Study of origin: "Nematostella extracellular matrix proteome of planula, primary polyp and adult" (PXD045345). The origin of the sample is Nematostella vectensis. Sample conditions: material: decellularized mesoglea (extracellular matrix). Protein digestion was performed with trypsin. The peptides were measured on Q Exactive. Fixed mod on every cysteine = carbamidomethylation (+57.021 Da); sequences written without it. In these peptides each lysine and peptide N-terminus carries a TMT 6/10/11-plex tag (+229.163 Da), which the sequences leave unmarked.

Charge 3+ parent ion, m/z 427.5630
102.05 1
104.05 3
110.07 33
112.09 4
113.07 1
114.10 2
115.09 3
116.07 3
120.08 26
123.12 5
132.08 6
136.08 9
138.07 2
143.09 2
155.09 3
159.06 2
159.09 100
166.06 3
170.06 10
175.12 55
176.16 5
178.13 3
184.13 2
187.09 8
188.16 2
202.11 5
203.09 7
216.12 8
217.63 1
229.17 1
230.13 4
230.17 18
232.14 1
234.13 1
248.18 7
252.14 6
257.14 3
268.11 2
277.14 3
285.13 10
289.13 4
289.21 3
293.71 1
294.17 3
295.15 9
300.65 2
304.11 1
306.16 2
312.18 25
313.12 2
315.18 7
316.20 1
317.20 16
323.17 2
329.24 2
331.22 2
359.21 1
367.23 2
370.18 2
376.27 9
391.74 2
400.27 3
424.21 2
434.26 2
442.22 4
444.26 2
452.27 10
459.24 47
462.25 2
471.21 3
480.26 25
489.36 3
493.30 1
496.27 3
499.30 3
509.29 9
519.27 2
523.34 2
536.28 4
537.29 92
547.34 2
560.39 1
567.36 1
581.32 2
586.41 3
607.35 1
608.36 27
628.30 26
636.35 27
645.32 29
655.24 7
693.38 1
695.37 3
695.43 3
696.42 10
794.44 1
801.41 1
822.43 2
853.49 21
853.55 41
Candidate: SYGVWFHR - high
Mods: only the fixed ones
Calculated mass: 1279.6665 Da
Mass error: +0.5 ppm
Intensity explained: 70%
Bonds covered: 7 of 7
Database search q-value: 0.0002
Precursor neutral mass: 1279.667 Da
Peak identities: 110.07 -> imm(H) | 112.09 -> imm(R-NH3) | 120.08 -> imm(F) | 136.08 -> imm(Y) | 159.09 -> imm(W) | 175.12 -> y1 | 230.13 -> y3^2 | 230.17 -> whole tag | 257.14 -> internal-FH-CO | 285.13 -> internal-FH | 289.21 -> a1 | 294.17 -> y2-H2O | 295.15 -> y2-NH3 | 312.18 -> y2 | 317.20 -> b1 | 323.17 -> y4^2 | 442.22 -> y3-NH3 | 452.27 -> a2 | 459.24 -> y3 | 462.25 -> b2-H2O | 471.21 -> internal-WFH | 480.26 -> b2 | 509.29 -> a3 | 519.27 -> b3-H2O | 537.29 -> b3 | 608.36 -> a4 | 628.30 -> y4-NH3 | 636.35 -> b4 | 645.32 -> y4 | 794.44 -> a5 | 801.41 -> y6 | 822.43 -> b5